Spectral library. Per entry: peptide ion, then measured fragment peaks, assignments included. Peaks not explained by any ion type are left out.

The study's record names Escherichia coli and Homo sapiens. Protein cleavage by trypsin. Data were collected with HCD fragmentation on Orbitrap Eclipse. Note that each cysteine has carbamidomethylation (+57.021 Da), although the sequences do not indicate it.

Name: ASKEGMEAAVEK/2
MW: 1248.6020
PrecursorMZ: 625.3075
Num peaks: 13
129.102 999 y1-H2O+
130.086 137 y1-NH3+
147.112 346 y1+
159.076 275 b2+
258.145 178 y2-H2O+
276.155 131 y2+
375.225 120 y3+
380.192 127 y7-H2O++
416.213 132 b4+
546.274 248 y10++
589.789 135 y11++
834.402 394 y8+
963.443 336 y9+
Assignment confidence: 99%